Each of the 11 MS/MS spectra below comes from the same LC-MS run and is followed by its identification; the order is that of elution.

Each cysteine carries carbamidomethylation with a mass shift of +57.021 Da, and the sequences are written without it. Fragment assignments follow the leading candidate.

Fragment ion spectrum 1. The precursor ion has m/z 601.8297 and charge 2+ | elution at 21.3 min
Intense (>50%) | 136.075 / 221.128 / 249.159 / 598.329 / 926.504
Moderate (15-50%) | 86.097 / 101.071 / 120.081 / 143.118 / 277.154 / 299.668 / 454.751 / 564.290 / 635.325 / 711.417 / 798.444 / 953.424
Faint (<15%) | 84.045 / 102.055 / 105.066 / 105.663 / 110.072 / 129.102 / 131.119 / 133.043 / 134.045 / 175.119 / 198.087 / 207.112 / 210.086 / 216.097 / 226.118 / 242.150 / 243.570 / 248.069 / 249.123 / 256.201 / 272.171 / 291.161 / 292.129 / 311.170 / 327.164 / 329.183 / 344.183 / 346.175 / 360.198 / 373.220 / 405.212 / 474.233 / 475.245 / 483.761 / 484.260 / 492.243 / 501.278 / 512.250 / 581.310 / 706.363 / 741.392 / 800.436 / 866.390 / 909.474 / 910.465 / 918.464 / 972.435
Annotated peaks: y5 at 598.329, a2 at 249.159, y8 at 926.504, imm(Y) at 136.075, y7 at 798.444, imm(L/I) at 86.097, imm(Q) at 101.071, b2 at 277.154, y8-H2O++ at 454.751, y5++ at 299.668, y6 at 711.417, b4-H2O at 474.233, y8-NH3 at 909.474, IQS-H2O internal at 311.170, PQ internal at 226.118, y1 at 175.119, QS-H2O internal at 198.087, y2 at 272.171, imm(Q-NH3) at 84.045, b3 at 405.212, IQS internal at 329.183, QS internal at 216.097, b4 at 492.243, IQ internal at 242.150, PQT internal at 327.164, y4 at 501.278, y3 at 373.220
Call: YIQSLPQTPR (0.99)
Likely also present: TFSCAAGFGQR, 2+, precursor 601.27. Ions: b2 at 249.123, y3 at 360.198, y5 at 564.290, y6 at 635.325, y7 at 706.363, y8 at 866.390, y9 at 953.424

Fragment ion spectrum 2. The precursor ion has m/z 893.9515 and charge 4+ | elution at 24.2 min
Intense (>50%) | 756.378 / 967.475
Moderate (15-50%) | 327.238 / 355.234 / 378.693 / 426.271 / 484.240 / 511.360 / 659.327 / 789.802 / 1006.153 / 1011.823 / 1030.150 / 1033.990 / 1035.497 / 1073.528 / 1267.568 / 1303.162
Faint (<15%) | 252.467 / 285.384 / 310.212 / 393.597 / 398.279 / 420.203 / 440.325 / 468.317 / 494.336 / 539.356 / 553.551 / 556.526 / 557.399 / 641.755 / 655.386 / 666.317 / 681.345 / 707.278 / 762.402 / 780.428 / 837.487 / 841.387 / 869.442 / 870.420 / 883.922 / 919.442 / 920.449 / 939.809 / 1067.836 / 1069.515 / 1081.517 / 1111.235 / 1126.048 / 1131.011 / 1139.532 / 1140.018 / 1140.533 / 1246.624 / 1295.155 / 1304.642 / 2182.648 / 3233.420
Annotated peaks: y6 at 756.378, y8 at 967.475, y27+++ at 1011.823, y6++ at 378.693, b4 at 355.234, y28+++ at 1035.497, y5 at 659.327, a4 at 327.238, y8++ at 484.240, b25++ at 1303.162, a6 at 511.360, y11 at 1267.568, b6 at 539.356, b5 at 468.317, y7 at 870.420, a5 at 440.325, y9 at 1081.517
Call: AGLLLAPGHQGPQRPVKDEPQDGENPNPPNWSR at M+1 (0.90)

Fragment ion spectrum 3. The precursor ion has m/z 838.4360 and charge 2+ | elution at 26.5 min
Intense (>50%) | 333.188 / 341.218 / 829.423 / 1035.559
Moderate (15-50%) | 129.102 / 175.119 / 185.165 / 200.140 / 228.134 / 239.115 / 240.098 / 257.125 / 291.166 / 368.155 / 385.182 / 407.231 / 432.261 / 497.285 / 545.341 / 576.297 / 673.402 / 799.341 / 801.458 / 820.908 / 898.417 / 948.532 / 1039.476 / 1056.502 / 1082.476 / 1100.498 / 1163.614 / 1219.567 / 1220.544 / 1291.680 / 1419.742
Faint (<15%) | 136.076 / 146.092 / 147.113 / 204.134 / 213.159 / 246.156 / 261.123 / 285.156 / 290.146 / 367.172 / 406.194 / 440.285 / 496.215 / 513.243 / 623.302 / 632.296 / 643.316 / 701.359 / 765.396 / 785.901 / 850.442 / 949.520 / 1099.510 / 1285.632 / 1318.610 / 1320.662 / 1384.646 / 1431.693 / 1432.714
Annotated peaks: parent-H2O++ at 829.423, QLV internal at 341.218, y3 at 333.188, y9 at 1035.559, y10 at 1163.614, y12 at 1419.742, b2 at 257.125, b2-NH3 at 240.098, y11 at 1291.680, b3-NH3 at 368.155, y7 at 801.458, y8 at 948.532, y4 at 432.261, y1 at 175.119, y5 at 545.341, b3 at 385.182, b2-H2O at 239.115, y6 at 673.402, LV-CO internal at 185.165, y2 at 246.156, b4-NH3 at 496.215, LV internal at 213.159, b3-H2O at 367.172, y12-H2O++ at 701.359, b4 at 513.243, y13-H2O++ at 765.396
Call: QQQQQSFQQLVSAR (0.90)

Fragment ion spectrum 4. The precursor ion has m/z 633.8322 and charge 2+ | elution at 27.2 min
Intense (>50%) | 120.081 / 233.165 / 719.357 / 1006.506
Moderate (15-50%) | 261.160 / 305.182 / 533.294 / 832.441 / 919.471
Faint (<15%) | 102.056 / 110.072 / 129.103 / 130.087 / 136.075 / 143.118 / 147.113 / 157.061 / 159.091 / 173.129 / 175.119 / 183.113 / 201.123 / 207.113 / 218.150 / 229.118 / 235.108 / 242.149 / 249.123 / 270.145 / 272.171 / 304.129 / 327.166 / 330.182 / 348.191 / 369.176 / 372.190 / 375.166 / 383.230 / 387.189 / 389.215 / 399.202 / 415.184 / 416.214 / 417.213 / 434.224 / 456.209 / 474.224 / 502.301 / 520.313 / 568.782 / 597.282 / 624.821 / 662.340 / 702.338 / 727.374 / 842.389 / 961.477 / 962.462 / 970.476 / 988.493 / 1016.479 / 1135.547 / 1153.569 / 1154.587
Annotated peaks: a2 at 233.165, imm(F) at 120.081, y10 at 1006.506, y7 at 719.357, b2 at 261.160, y9 at 919.471, y8 at 832.441, y5 at 533.294, y3 at 305.182, y4 at 434.224, y1-H2O at 129.103, y1 at 147.113, b4-H2O at 417.213, y11 at 1153.569, FS internal at 235.108, y6 at 662.340, b3 at 348.191, y10-H2O at 988.493, y1-NH3 at 130.087, b3-H2O at 330.182, EV internal at 229.118, y2-NH3 at 201.123, y2 at 218.150, FS-CO internal at 207.113, y11-NH3++ at 568.782, SIGE internal at 387.189, y4-H2O at 416.214, imm(E) at 102.056, GEVE internal at 415.184, parent-H2O++ at 624.821
Call: LFSSIGEVESAK (0.99)

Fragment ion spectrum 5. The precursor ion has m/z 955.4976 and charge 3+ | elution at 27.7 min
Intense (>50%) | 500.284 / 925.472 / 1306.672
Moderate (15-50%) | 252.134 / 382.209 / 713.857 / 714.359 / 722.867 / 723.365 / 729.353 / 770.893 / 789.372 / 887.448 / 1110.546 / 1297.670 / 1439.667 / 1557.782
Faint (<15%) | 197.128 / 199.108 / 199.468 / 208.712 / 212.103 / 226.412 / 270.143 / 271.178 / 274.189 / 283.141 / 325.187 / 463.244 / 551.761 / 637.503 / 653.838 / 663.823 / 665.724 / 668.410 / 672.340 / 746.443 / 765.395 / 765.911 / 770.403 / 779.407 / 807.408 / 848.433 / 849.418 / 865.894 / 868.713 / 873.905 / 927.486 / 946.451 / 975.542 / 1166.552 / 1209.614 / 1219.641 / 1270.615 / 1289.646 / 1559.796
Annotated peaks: y13 at 1306.672, y9 at 925.472, y4 at 500.284, y11 at 1110.546, b15-NH3++ at 714.359, y7 at 729.353, b15++ iso1 at 723.365, b16 at 1557.782, y26++ at 1297.670, b3-H2O at 252.134, b15-H2O++ at 713.857, PVGQ internal at 382.209, b16-NH3++ at 770.893, b15++ at 722.867, y9++ at 463.244, b16++ at 779.407, y13++ at 653.838, y6 at 672.340, PV internal at 197.128, b16-H2O++ at 770.403, y12 at 1209.614, y13-NH3 at 1289.646, PN internal at 212.103, b11++ at 551.761, b14-NH3++ at 663.823, y2 at 274.189, b3 at 270.143, QPV internal at 325.187, APN internal at 283.141, b2 at 199.108
Call: PTAPNAQTPSHLGATLPVGQPVGGDPEVR at M+1 (0.90)

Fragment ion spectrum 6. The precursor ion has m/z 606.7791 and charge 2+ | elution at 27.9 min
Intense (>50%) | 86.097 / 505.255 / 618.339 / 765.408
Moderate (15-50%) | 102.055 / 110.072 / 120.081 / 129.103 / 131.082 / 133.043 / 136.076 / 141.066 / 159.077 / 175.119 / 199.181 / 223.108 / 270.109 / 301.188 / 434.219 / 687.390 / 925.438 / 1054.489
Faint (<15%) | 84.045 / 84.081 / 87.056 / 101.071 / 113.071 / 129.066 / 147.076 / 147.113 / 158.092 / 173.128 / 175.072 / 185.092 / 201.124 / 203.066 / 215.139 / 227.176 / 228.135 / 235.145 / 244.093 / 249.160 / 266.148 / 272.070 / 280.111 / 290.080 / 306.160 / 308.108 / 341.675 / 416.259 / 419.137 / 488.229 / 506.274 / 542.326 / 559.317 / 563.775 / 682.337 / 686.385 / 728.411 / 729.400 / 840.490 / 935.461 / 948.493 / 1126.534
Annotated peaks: imm(L/I) at 86.097, y4 at 505.255, y5 at 618.339, y6 at 765.408, y7 at 925.438, imm(F) at 120.081, imm(E) at 102.055, y1 at 175.119, b2-H2O at 141.066, imm(C(cam)) at 133.043, y3 at 434.219, b2 at 159.077, y8 at 1054.489, a2 at 131.082, b3-H2O at 270.109, y2 at 306.160, EC internal at 290.080, CF-CO internal at 280.111, imm(E-H2O) at 84.045, imm(Q) at 101.071, EC-H2O internal at 272.070, y1-NH3 at 158.092, CF internal at 308.108, y4-NH3 at 488.229
Call: GTECFLAQMR (0.99)

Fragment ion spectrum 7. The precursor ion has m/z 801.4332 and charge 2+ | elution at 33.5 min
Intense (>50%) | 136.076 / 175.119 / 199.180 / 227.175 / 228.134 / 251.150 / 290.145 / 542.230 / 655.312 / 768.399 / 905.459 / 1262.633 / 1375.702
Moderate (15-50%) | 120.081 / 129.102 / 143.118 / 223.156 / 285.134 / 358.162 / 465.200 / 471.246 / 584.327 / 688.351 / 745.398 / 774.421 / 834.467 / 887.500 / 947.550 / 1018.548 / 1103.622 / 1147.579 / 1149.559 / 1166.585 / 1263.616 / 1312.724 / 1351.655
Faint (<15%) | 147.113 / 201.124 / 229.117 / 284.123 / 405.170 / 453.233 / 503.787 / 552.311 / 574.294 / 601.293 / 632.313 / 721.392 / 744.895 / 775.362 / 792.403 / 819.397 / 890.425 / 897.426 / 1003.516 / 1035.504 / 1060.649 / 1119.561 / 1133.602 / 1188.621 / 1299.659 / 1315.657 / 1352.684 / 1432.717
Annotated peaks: y7 at 905.459, a2 at 199.180, y2 at 290.145, b2 at 227.175, y1 at 175.119, IH internal at 251.150, y11 at 1375.702, y5 at 655.312, y6 at 768.399, y4 at 542.230, IH-CO internal at 223.156, y8 at 1018.548, y11++ at 688.351, b7 at 834.467, b5 at 584.327, b8 at 947.550, b11 at 1312.724, y9 at 1147.579, ILDE internal at 471.246, LDE internal at 358.162, y12++ at 744.895, y7++ at 453.233, b9 at 1060.649, LD-CO internal at 201.124, y9++ at 574.294, LD internal at 229.117, y3 at 405.170
Call: IILDEIHLLHDDR (0.99)

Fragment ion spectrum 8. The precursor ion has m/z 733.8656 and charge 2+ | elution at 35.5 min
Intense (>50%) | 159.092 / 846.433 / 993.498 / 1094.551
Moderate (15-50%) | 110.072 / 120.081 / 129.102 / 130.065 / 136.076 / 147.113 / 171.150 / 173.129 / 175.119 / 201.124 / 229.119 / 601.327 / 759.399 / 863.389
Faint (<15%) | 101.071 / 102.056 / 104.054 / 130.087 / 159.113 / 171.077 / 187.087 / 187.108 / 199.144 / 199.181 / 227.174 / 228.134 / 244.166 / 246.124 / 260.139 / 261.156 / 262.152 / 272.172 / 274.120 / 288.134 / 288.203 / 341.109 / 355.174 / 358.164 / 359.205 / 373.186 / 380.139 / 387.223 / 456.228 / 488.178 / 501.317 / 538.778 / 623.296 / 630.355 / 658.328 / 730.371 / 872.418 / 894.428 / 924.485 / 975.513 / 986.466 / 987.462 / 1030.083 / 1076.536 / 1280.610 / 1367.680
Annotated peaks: imm(W) at 159.092, y8 at 993.498, y9 at 1094.551, y7 at 846.433, imm(F) at 120.081, y6 at 759.399, y1 at 175.119, y5 at 630.355, SW internal at 274.120, b3-H2O at 355.174, WT-CO internal at 260.139, b2 at 187.108, y4 at 501.317, WT internal at 288.134, y2 at 288.203, imm(E) at 102.056, b4-H2O at 456.228, a2 at 159.113, y9-H2O++ at 538.778, y9-H2O at 1076.536, SW-CO internal at 246.124, b3 at 373.186
Call: VSWTFSEENVIR (0.99)

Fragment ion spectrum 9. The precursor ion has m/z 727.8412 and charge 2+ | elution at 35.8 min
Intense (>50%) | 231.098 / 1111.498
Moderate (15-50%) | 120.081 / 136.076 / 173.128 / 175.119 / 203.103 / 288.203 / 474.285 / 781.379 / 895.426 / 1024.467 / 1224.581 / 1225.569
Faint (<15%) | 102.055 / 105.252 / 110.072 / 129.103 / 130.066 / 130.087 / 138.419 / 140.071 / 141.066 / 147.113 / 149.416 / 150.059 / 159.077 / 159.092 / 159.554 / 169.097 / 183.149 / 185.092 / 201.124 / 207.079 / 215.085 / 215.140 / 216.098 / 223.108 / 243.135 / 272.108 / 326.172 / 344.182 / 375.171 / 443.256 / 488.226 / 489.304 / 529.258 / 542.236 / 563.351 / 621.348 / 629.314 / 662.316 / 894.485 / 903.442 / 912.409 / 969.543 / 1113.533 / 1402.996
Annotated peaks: b2 at 231.098, y8 at 1111.498, a2 at 203.103, y9 at 1224.581, y6 at 895.426, y1 at 175.119, y7 at 1024.467, imm(F) at 120.081, y2 at 288.203, LS-CO internal at 173.128, y3 at 474.285, y5 at 781.379, LS internal at 201.124, y4 at 621.348, b3-H2O at 326.172, imm(W) at 159.092, EL-CO internal at 215.140, imm(E) at 102.055, EL internal at 243.135, b3 at 344.182
Call: TELSENCFWLR (0.99)

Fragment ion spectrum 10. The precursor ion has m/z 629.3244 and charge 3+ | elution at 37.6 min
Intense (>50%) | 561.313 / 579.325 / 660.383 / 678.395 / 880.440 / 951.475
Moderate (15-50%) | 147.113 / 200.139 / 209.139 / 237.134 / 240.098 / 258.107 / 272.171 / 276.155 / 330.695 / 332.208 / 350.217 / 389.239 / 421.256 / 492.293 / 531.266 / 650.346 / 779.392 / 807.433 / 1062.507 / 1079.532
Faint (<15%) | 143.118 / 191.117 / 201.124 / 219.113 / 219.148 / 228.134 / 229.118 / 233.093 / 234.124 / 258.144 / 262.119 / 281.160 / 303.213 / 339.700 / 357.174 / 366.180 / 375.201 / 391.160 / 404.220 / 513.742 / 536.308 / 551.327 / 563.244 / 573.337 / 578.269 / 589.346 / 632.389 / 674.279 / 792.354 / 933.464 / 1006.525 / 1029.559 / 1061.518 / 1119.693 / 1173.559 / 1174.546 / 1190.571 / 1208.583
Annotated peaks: y7 at 880.440, b6 at 579.325, b6-H2O at 561.313, y8 at 951.475, b7-H2O at 660.383, b7 at 678.395, b5 at 492.293, y6 at 779.392, b2 at 237.134, b8 at 807.433, y5 at 650.346, y9-NH3 at 1062.507, EQ-H2O internal at 240.098, a2 at 209.139, b4 at 421.256, y9 at 1079.532, y2 at 276.155, b7-H2O++ at 330.695, y9-H2O++ at 531.266, y1 at 147.113, EQ internal at 258.107, b3-H2O at 332.208, y3 at 389.239, b3 at 350.217, y4 at 536.308, y8-H2O at 933.464, b8++ at 404.220, b6-H2O++ at 281.160, b7++ at 339.700, VE internal at 229.118, y2-H2O at 258.144, y10-H2O at 1190.571, b10 at 1006.525, VE-CO internal at 201.124, NF internal at 262.119, VEQ internal at 357.174, y10 at 1208.583, NFL internal at 375.201, NF-CO internal at 234.124, y9-H2O at 1061.518, Q[Deamidated]NF internal at 391.160, a6 at 551.327
Call: HVLAASVEQATQ[Deamidated]NFLEK (0.95)

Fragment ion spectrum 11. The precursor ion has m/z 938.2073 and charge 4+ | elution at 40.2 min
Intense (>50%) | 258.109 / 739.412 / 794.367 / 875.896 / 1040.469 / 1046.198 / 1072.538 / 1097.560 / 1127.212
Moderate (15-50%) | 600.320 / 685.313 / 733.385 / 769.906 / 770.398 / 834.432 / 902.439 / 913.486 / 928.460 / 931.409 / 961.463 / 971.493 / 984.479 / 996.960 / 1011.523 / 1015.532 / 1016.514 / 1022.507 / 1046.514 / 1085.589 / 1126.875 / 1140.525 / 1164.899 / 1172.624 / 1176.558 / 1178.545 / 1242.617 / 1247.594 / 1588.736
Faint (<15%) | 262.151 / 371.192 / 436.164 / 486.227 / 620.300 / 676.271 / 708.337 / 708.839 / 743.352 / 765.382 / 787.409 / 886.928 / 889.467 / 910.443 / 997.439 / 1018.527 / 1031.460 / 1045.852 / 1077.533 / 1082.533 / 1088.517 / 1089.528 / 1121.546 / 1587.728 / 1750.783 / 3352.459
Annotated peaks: y30+++ iso1 at 1127.212, y18++ at 1040.469, y15++ at 875.896, b3 at 258.109, y14++ at 794.367, y9 at 1072.538, y7 at 834.432, y6 at 733.385, y26+++ at 984.479, b10 at 1011.523, b15-NH3++ at 770.398, y20++ at 1140.525, y30+++ at 1126.875, y8 at 971.493, y17++ at 996.960, y16-NH3++ at 931.409, b7 at 685.313, y22++ at 1247.594, b15-H2O++ at 769.906, y14 iso1 at 1588.736, b4 at 371.192, y2 at 262.151, y18-H2O++ at 1031.460, y15 at 1750.783, y14 at 1587.728, y5 at 620.300, y12++ iso1 at 708.839, y28+++ at 1045.852, y12++ at 708.337
Call: AGELDQALGRPFTLSISNQYGDDEVTHTLQTESR at M+1 (0.90)

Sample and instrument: Organism: Homo sapiens. Experimental condition: run type: fraction series; strain: Hep3B; material: cells; health: hepatocellular carcinoma; method: Q Exactive, data-dependent LC-MS/MS; fraction: fraction 7. The data were collected using HCD fragmentation.